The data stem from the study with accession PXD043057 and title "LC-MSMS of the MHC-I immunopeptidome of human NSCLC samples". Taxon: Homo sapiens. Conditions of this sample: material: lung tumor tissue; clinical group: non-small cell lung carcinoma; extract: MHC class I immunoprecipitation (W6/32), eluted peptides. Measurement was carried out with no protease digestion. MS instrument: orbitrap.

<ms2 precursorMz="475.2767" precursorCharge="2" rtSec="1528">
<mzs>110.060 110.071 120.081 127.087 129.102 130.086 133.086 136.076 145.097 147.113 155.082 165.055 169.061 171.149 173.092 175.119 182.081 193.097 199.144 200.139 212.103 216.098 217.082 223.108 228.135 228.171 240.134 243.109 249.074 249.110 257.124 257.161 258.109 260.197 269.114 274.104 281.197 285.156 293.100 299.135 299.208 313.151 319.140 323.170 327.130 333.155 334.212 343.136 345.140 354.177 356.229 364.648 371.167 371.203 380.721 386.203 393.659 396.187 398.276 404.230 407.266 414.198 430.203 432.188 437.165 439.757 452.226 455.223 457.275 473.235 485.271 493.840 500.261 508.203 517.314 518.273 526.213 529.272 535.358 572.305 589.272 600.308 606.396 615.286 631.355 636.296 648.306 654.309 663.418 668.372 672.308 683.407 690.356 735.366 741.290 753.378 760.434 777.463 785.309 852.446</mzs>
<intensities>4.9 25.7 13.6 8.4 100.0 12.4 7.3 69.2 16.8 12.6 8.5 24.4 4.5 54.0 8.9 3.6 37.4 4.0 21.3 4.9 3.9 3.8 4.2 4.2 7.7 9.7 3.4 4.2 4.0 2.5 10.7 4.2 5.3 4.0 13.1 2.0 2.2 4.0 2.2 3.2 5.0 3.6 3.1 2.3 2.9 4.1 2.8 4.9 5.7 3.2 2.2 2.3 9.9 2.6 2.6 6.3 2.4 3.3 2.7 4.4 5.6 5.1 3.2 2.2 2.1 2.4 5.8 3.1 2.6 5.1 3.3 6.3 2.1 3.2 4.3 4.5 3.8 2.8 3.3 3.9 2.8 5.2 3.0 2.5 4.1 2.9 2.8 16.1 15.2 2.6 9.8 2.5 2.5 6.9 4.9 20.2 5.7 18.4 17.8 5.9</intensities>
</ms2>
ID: ATNGAKFLK
Confidence in the match: 99%
Could also be: none found
Modified residues: none
Theoretical neutral mass: 948.5393 Da
Precursor error: -0.4 ppm
Intensity explained: 28%
Backbone bonds with an ion: 8 of 8
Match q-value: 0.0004
Protein: Spermatogenesis-associated protein 20 (SPATA20, Q8TB22)
Peak identities:
  129.102 y1-H2O
  777.463 y7
  145.097 a2
  663.418 y6
  120.081 immonium F
  147.113 y1
  130.086 y1-NH3
  173.092 b2
  155.082 b2-H2O
  760.434 y7-NH3
  407.266 y3
  260.197 y2
  535.358 y4
  606.396 y5
  327.130 b4-NH3
  380.721 y7-NH3++
  690.356 b7
  439.757 y8++
Likely co-fragmented peptide: VVVKAGESY, charge 2, m/z 476.26; its peaks: y1 182.081, b2 199.144, y2 269.114, y5 526.213, y6 654.309, b7 683.407, y7 753.378, y8 852.446